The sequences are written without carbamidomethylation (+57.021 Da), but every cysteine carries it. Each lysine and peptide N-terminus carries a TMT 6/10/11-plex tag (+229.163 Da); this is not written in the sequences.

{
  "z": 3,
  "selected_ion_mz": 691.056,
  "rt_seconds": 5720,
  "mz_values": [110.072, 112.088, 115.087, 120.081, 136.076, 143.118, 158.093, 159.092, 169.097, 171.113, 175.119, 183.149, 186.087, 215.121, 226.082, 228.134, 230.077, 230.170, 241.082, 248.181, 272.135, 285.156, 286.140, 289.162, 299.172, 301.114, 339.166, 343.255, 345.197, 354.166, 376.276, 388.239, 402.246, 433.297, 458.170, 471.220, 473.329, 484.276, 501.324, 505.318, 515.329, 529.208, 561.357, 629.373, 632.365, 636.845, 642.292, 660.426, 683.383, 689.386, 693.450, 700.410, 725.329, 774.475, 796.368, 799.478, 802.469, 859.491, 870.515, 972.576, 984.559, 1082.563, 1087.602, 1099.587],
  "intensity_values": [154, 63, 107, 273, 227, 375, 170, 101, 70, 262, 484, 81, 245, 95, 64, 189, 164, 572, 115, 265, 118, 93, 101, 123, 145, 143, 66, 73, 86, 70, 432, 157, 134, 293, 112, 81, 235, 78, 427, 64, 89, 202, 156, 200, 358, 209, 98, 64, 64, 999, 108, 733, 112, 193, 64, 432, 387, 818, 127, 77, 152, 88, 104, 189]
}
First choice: GTLMGLGIDNAVANLLNR
Posterior probability: 99%
PTMs: only the fixed ones; Elemental formula: C86[13C]4H156N25[15N]O27S; Bonds covered: 16 of 17; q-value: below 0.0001; Residues whose order the peaks leave open: G1-T2
Assignments: {"immonium R-NH3": 112.088, "internal-GL-CO": 143.118, "y1-NH3": 158.093, "internal-GL": 171.113, "y1": 175.119, "internal-NA": 186.087, "internal-NL": 228.134, "internal-DN": 230.077, "whole tag": 230.170, "y2-NH3": 272.135, "internal-NAV": 285.156, "internal-GID": 286.140, "y2": 289.162, "internal-ANL": 299.172, "internal-DNA": 301.114, "b2": 388.239, "y3": 402.246, "a3": 473.329, "b3": 501.324, "y4": 515.329, "y5": 629.373, "b4": 632.365, "y6-NH3": 683.383, "b5": 689.386, "y6": 700.410, "a6": 774.475, "y7": 799.478, "b6": 802.469, "b7": 859.491, "y8": 870.515, "b8": 972.576, "y9": 984.559, "y10-NH3": 1082.563, "b9": 1087.602, "y10": 1099.587}

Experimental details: The sample comes from Synechococcus elongatus PCC 7942 = FACHB-805. Proteins were subjected to digestion with trypsin. Instrument = Q Exactive HF.